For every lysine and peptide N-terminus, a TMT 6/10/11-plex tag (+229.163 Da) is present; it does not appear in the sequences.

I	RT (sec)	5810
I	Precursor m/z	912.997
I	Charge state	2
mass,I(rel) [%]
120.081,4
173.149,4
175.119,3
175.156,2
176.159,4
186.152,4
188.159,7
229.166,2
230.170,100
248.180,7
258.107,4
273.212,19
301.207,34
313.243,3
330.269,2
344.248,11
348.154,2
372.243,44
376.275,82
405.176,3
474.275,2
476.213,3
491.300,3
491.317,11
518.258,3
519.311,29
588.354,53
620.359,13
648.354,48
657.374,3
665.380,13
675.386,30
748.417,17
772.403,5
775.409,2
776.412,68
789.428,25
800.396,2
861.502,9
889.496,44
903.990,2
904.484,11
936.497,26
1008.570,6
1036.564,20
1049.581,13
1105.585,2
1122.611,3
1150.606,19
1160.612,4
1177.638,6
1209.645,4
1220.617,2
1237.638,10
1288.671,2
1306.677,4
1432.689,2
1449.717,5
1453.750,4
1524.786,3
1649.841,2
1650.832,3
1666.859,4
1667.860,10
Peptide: AAFEQLFNSPDK
Assignment confidence: 0.99
Other candidates: none found
Mods: only the fixed ones; Theoretical neutral mass: 1823.9823 Da; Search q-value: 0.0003; Protein: folate gamma-glutamyl hydrolase (l(3)72Dr, Q9VV00); Measured neutral mass: 1823.979 Da; Residues the ladder does not order: none
Fragment ions: imm(F) at 120.081 | cleaved tag at 230.170 | int EQ at 258.107 | a1 at 273.212 | b1 at 301.207 | a2 at 344.248 | int AFE at 348.154 | b2 at 372.243 | y1 at 376.275 | int FEQ at 405.176 | y2-NH3 at 474.275 | int AFEQ at 476.213 | y2 at 491.300 | a3 at 491.317 | int FEQL at 518.258 | b3 at 519.311 | y3 at 588.354 | a4 at 620.359 | b4 at 648.354 | y4-H2O at 657.374 | y4 at 675.386 | a5 at 748.417 | y5-NH3 at 772.403 | b5 at 776.412 | y5 at 789.428 | a6 at 861.502 | b6 at 889.496 | precursor-H2O++ at 903.990 | precursor-NH3++ at 904.484 | y6 at 936.497 | a7 at 1008.570 | b7 at 1036.564 | y7 at 1049.581 | a8 at 1122.611 | b8 at 1150.606 | y8-NH3 at 1160.612 | y8 at 1177.638 | a9 at 1209.645 | b9-NH3 at 1220.617 | b9 at 1237.638 | y9-H2O at 1288.671 | y9 at 1306.677 | b11-NH3 at 1432.689 | b11 at 1449.717 | y10 at 1453.750 | y11 at 1524.786

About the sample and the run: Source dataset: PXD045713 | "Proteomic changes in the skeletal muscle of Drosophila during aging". The sample was obtained from Drosophila melanogaster. Experimental condition: run type: fraction series; strain: w1118; material: thorax (skeletal muscle), male; mixed conditions: age 1 week and 8 weeks; fraction: 3. The digest was prepared with trypsin. Spectra were acquired by HCD fragmentation; the instrument was Orbitrap Fusion.